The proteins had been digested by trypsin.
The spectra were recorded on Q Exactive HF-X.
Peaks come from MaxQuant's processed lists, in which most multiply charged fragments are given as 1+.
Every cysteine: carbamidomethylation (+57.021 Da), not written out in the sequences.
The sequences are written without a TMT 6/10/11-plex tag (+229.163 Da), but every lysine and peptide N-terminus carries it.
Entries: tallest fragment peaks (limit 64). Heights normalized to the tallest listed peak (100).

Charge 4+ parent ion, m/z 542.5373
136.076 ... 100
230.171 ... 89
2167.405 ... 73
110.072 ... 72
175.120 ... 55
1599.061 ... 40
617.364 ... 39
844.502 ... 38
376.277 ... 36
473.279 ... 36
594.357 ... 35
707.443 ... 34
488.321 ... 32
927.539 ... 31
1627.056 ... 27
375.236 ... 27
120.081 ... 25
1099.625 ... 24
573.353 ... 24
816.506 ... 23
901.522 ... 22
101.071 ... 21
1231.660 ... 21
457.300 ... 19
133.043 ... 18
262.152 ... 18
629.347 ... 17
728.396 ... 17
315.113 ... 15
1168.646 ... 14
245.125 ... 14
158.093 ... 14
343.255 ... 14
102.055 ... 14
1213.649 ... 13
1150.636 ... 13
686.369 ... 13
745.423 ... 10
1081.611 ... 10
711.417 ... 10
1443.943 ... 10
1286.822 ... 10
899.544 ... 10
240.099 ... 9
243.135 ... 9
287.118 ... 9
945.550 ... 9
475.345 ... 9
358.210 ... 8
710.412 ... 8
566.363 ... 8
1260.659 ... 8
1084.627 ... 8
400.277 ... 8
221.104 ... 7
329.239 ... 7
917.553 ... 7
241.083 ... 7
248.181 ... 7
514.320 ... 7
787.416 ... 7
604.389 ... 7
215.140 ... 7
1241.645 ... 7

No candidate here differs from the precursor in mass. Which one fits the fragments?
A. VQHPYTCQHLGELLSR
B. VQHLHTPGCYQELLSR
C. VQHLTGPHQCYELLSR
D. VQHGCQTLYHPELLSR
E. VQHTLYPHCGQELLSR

B. Number of matched b and y ions: 8 for A, 14 for B, 10 for C, 8 for D and 9 for E.

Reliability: 99%
Ions assigned: {"imm. Q": 101.071, "imm. E": 102.055, "imm. H": 110.072, "imm. C(cam)": 133.043, "imm. Y": 136.076, "y1-NH3": 158.093, "y1": 175.120, "int EL-CO": 215.140, "intact tag": 230.171, "int EL": 243.135, "y2-NH3": 245.125, "y2": 262.152, "int PGC": 315.113, "b1": 329.239, "y3-NH3": 358.210, "y3": 375.236, "b2": 457.300, "b6(2+)": 473.279, "y4": 488.321, "a3": 566.363, "b3": 594.357, "y5": 617.364, "b4": 707.443, "y6-NH3": 728.396, "y6": 745.423, "a5": 816.506, "b5": 844.502, "a6": 917.553, "b6-H2O": 927.539, "b6": 945.550, "b8-H2O": 1081.611, "b8": 1099.625, "b9-H2O": 1241.645}